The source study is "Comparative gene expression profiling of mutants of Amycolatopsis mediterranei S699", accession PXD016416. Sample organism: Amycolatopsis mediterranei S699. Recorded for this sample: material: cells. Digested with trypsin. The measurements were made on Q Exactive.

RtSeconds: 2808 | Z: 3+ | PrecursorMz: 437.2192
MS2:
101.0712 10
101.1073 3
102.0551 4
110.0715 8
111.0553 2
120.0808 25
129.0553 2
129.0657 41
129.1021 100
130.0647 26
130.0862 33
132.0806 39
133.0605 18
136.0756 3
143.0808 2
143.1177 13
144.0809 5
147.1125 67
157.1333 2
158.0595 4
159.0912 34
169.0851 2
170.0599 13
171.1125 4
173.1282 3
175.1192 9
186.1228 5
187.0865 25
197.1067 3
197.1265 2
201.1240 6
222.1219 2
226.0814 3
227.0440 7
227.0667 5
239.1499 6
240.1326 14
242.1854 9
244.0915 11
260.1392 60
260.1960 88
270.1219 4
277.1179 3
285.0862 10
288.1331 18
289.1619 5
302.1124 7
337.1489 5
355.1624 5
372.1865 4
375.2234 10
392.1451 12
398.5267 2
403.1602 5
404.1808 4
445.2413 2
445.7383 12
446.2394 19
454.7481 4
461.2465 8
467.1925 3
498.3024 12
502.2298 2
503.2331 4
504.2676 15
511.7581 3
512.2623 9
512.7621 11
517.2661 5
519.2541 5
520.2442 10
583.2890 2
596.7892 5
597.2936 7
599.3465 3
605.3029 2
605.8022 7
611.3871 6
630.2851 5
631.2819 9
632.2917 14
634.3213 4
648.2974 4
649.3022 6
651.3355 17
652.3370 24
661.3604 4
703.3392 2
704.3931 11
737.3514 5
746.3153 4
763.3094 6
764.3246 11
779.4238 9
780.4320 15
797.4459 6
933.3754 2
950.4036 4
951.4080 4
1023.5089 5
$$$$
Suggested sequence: TWDQKFEDLK (very strong, 99%)
Formula: C60H88N14O19 | Monoisotopic mass: 1308.6350 Da | Precursor error: +0.6 ppm | Intensity explained: 48% | Protein: ESAT-6-like protein (RAM_03690, A0A9R0NRC7) | Protein's organism: Amycolatopsis mediterranei | Neutral mass: 1308.636 Da
Labelled peaks: 101.0712 (imm. Q) | 101.1073 (imm. K) | 102.0551 (imm. E) | 120.0808 (imm. F) | 129.1021 (y1-H2O) | 130.0862 (y1-NH3) | 147.1125 (y1) | 159.0912 (imm. W) | 242.1854 (y2-H2O) | 260.1392 (a2) | 260.1960 (y2) | 270.1219 (b2-H2O) | 288.1331 (b2) | 372.1865 (DQK internal) | 375.2234 (y3) | 392.1451 (FED internal) | 403.1602 (b3) | 445.2413 (y7-H2O++) | 445.7383 (y7-NH3++) | 504.2676 (y4) | 511.7581 (y8++) | 519.2541 (DQKF internal) | 651.3355 (y5) | 779.4238 (y6)